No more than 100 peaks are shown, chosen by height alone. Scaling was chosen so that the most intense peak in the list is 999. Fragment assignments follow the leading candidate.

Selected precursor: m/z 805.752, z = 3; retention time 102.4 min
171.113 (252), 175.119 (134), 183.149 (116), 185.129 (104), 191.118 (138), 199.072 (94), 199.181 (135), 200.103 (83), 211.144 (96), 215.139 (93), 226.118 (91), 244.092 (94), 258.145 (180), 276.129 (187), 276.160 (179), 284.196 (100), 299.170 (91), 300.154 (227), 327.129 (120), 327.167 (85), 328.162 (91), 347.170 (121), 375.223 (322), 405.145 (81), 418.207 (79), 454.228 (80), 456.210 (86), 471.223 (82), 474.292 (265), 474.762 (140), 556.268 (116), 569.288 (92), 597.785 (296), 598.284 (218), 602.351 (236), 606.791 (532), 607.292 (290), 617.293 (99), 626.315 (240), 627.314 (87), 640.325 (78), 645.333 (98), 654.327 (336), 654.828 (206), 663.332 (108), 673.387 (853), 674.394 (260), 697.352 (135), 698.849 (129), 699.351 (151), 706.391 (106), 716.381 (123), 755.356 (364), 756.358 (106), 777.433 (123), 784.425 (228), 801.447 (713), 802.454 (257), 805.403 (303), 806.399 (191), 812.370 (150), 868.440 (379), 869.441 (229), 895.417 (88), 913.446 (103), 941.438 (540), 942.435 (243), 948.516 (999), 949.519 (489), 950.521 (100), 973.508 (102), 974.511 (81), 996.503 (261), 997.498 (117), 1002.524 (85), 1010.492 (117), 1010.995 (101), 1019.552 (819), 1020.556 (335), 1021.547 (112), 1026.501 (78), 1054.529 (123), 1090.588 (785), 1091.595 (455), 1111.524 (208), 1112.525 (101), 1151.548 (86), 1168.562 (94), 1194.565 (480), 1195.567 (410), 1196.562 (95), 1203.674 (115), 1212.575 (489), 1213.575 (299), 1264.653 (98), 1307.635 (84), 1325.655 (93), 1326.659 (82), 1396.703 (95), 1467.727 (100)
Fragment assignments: 171.11 [b2]; 185.13 [int. LA]; 200.10 [int. QA]; 215.14 [int. TL]; 244.09 [int. QD]; 258.15 [y2-H2O]; 299.17 [int. AQV]; 300.15 [b3]; 327.17 [int. PTQ]; 328.16 [int. QAQ]; 347.17 [int. AFQ]; 375.22 [y3]; 418.21 [int. AAFQ]; 456.21 [int. EPTQ]; 474.29 [y4]; 474.76 [y8++]; 602.35 [y5]; 626.32 [b6]; 627.31 [b6 13C]; 673.39 [y6]; 674.39 [y6 13C]; 697.35 [int. PTQELQ]; 755.36 [b7]; 756.36 [b7 13C]; 784.43 [y7-NH3]; 801.45 [y7]; 802.45 [y7 13C]; 868.44 [b8]; 869.44 [b8 13C]; 948.52 [y8]; 949.52 [y8 13C]; 950.52 [y8 13C2]; 996.50 [b9]; 997.50 [b9 13C]; 1002.52 [y9-NH3]; 1019.55 [y9]; 1020.56 [y9 13C]; 1090.59 [y10]; 1091.60 [y10 13C]; 1111.52 [b10]; 1112.53 [b10 13C]; 1194.57 [b11-H2O]; 1195.57 [b11-H2O 13C]; 1196.56 [b11-H2O 13C2]; 1203.67 [y11]; 1212.58 [b11]; 1213.58 [b11 13C]; 1325.66 [b12]; 1326.66 [b12 13C]; 1396.70 [b13]; 1467.73 [b14]
Putative IDs:
- IGEPTQELQDTLAAFQAQVVEK [near certain, 99%]
Modified residues: none; Calculated mass: 2414.2329 Da; Backbone bonds with an ion: 16 of 21; From protein: TRAP dicarboxylate transporter-DctP subunit (Pden_3540, A1B7W6); Position in protein: 288-309; Species: Paracoccus denitrificans; Order not fixed by the main ion series: I1-G2, P4-Q6, V20-K22

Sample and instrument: The sample is from Paracoccus denitrificans SD1. Sample conditions: material: cells. Protein digestion was performed with trypsin. The peptide ions were fragmented by HCD; the mass spectrometer was Orbitrap Exploris 480.